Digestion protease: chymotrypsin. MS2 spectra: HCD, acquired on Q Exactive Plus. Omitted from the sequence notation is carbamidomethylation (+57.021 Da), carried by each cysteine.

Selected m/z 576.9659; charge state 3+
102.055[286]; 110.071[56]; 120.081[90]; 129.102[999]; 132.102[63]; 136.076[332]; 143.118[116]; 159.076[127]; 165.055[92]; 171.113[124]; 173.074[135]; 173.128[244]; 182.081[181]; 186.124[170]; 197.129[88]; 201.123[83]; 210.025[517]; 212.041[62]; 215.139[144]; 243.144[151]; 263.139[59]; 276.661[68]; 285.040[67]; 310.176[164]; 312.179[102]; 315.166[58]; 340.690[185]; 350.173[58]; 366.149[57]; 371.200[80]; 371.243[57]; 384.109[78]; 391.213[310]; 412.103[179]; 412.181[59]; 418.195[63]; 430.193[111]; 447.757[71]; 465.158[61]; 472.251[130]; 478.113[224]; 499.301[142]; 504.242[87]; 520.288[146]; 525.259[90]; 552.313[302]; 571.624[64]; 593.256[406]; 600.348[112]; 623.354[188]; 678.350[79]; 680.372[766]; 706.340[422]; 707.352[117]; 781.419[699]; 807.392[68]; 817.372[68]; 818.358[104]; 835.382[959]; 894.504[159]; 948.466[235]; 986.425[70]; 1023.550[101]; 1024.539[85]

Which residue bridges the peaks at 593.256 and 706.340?
For a gap of 113.084, the match is leucine or isoleucine (L/I), with residue mass 113.084.

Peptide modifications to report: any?
Modifications to report: none.

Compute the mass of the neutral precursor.
Neutral mass = 3 × (m/z − 1.00728) = 1727.876 Da.

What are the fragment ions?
{"y(1)": 182.081, "y(2)": 310.176, "y(5)": 552.313, "y(5) 2+": 276.661, "y(6)": 623.354, "y(6) 2+": 312.179, "y(7)": 680.372, "y(7) 2+": 340.690, "y(8)": 781.419, "y(8) 2+": 391.213, "y(9)": 894.504, "y(9) 2+": 447.757, "y(10)": 1023.550, "b(3)": 315.166, "b(4)": 430.193, "b(5)": 593.256, "b(6)": 706.340, "b(7)": 835.382, "b(7) 2+": 418.195, "b(8)": 948.466, "b(9) 2+": 525.259, "b(4)-H2O": 412.181, "b(7)-H2O": 817.372, "b(7)-NH3": 818.358, "a(6)": 678.350, "a(7)": 807.392, "TG internal": 159.076, "GK internal": 186.124, "IT-H2O internal": 197.129, "IT internal": 215.139, "GGK internal": 243.144, "ADDY internal": 465.158, "imm. E": 102.055, "imm. Y": 136.076}

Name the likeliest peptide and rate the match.
KADDYIEITGAGGKKY [0.99]